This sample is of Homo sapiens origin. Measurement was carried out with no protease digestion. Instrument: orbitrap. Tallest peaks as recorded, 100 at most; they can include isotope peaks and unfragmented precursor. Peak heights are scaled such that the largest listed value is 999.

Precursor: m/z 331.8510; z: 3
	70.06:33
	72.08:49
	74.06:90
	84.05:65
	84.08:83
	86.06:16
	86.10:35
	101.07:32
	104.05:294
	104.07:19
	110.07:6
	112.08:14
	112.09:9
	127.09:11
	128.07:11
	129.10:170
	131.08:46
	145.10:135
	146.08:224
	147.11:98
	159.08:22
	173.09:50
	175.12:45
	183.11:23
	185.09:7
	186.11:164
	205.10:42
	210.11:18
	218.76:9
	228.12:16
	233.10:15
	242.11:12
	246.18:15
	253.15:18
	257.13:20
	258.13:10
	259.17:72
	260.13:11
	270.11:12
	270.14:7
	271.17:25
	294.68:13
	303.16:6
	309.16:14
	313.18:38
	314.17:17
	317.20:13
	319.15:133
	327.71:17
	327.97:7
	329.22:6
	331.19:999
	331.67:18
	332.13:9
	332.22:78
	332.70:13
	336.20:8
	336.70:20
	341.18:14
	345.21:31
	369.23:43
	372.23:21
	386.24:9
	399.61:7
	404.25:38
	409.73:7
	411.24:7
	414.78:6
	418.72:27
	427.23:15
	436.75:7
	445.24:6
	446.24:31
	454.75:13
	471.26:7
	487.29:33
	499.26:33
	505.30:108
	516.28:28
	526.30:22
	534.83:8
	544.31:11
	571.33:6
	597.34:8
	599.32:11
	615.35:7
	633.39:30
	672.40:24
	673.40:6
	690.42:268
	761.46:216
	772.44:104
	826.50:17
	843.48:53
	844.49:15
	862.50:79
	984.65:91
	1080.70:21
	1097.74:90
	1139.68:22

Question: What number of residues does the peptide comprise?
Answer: Its length is 10 residues.

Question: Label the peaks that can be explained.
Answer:
147.11 → y1 +K
74.06 → y1^2
246.18 → y2 +V
404.25 → y4 +GT
505.30 → y5 +T
253.15 → y5^2
633.39 → y6 +K
317.20 → y6^2
690.42 → y7 +G
761.46 → y8 +A
862.50 → y9 +T
233.10 → b2 +MT
129.10 → y1-H2O
329.22 → y3-H2O
386.24 → y4-H2O
487.29 → y5-H2O
672.40 → y7-H2O
673.40 → y7-NH3
336.70 → y7-H2O^2
372.23 → y8-H2O^2
844.49 → y9-H2O
205.10 → a2
242.11 → int TGT-H2O
260.13 → int TGT
72.08 → imm. V
84.08 → imm. K-NH3
104.05 → imm. M

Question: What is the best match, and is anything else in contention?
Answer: MTAGKTGTVK
Confidence: 99%

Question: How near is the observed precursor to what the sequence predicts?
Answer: Error -1.3 ppm vs. calculated m/z 331.8514.

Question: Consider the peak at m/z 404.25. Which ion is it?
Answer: The peak at m/z 404.25 is y4: the last 4 residues (GTVK), charge 1+.

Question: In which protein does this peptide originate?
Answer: Propionyl-CoA carboxylase alpha chain, mitochondrial (PCCA, P05165), residues 699 to 708.

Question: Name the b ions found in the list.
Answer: b2.